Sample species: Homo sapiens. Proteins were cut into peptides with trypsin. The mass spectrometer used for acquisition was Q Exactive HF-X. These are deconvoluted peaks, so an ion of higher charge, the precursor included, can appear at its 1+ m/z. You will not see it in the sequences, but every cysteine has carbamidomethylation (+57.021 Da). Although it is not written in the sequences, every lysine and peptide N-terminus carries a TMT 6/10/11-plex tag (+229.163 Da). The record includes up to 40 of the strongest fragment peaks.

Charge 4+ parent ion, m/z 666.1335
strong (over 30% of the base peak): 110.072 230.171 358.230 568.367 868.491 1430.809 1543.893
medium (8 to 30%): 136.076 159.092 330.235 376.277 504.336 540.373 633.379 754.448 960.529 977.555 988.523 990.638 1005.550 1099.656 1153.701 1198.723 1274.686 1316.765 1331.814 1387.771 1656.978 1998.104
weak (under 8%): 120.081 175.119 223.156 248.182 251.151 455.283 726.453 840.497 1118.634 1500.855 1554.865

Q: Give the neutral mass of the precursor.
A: Multiplying (m/z − 1.00728) by 4 gives a neutral mass of 2660.505 Da.

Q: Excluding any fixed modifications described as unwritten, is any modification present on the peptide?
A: No.

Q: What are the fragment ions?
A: 376.277 y1, 504.336 y2, 633.379 y3, 990.638 y4, 1153.701 y5, 1316.765 y6, 1430.809 y7, 1543.893 y8, 1656.978 y9, 358.230 b1, 455.283 b2, 568.367 b3, 754.448 b4, 868.491 b5, 1005.550 b6, 1118.634 b7, 988.523 b6-NH3, 330.235 a1, 540.373 a3, 726.453 a4, 840.497 a5, 977.555 a6, 223.156 int HL-CO, 251.151 int HL, 110.072 imm(H), 136.076 imm(Y), 159.092 imm(W), 230.171 whole tag

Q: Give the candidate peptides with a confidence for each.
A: {"QPLWNHLLNYYKEQK": "99%"}